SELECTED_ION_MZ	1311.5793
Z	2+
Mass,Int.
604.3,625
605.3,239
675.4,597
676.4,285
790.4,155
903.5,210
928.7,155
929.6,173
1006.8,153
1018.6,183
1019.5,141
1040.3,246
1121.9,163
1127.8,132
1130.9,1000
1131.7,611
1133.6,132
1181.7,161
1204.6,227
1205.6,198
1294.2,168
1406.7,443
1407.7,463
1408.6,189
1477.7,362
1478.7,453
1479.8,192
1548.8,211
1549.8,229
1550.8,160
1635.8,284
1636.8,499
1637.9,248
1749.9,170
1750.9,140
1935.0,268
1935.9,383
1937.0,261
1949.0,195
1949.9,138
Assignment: SSSTPEVGELSAASDADDLDAPSTSGR, firm, 99%
Mods: none
Elemental formula: C104H168N30O49
Monoisotopic mass: 2621.1576 Da
Backbone bonds with an ion: 13 of 26
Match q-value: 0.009
Species: Chlamydomonas reinhardtii
Cleavage: one end was not made by the enzyme
Order not fixed by the main ion series: S1-T4, P5-V7, G8-L10, S14-D15, P22-R27
Fragment matches: 1130.9 y23^2 | 604.3 y6 | 675.4 y7 | 1407.7 y14 iso1 | 1406.7 y14 | 1935.9 y20 iso1 | 1477.7 y15 | 676.4 y7 iso1 | 1635.8 y17 | 1935.0 y20 | 605.3 y6 iso1 | 1549.8 y16 iso1 | 1204.6 y12 | 1548.8 y16 | 903.5 y9 | 1205.6 y12 iso1 | 1018.6 y10 | 790.4 y8 | 1019.5 y10 iso1 | 1133.6 y11

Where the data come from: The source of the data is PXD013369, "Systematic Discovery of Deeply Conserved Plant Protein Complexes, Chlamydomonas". Organism: Chlamydomonas reinhardtii. Recorded for this sample: run type: fraction series; strain: UTEX 2337 (cell wall-less); material: whole cells; extract: nuclear extract (CelLytic PN kit); method: size exclusion fractionation (BioSep-SEC-s4000), Orbitrap Fusion; fraction: 34. The peptides result from digestion with trypsin. Fragment m/z values are accurate only to about 0.5.